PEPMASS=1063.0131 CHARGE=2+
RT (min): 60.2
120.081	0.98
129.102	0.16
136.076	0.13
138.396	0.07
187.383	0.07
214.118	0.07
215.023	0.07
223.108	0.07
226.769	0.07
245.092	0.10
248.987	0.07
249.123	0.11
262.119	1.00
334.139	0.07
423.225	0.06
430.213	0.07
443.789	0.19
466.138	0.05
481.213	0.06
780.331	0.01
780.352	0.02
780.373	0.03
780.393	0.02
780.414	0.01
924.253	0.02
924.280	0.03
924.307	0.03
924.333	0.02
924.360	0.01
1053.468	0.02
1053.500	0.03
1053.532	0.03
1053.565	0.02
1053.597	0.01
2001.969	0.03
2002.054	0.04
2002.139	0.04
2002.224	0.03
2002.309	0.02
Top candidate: FNVSYTFVDGSKIEDFEK [60%]
Neutral mass: 2124.012 Da
Explained peaks:
120.081	0.98 "imm. F"
129.102	0.16 "y(1)-H2O"
136.076	0.13 "imm. Y"
138.396	0.07 "unassigned"
187.383	0.07 "unassigned"
214.118	0.07 "NV internal"
215.023	0.07 "unassigned"
223.108	0.07 "unassigned"
226.769	0.07 "unassigned"
245.092	0.10 "b(2)-NH3"
248.987	0.07 "unassigned"
249.123	0.11 "TF internal"
262.119	1.00 "b(2)"
334.139	0.07 "unassigned"
423.225	0.06 "y(3)"
430.213	0.07 "b(4)-H2O"
443.789	0.19 "unassigned"
466.138	0.05 "unassigned"
481.213	0.06 "unassigned"
780.331	0.01 "unassigned"
780.352	0.02 "unassigned"
780.373	0.03 "y(6)"
780.393	0.02 "unassigned"
780.414	0.01 "unassigned"
924.253	0.02 "unassigned"
924.280	0.03 "unassigned"
924.307	0.03 "unassigned"
924.333	0.02 "unassigned"
924.360	0.01 "unassigned"
1053.468	0.02 "unassigned"
1053.500	0.03 "unassigned"
1053.532	0.03 "unassigned"
1053.565	0.02 "unassigned"
1053.597	0.01 "unassigned"
2001.969	0.03 "unassigned"
2002.054	0.04 "unassigned"
2002.139	0.04 "unassigned"
2002.224	0.03 "unassigned"
2002.309	0.02 "unassigned"

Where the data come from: Experimental condition: material: cell pellet. Proteolytic enzyme: trypsin. The instrument in this experiment was Q Exactive.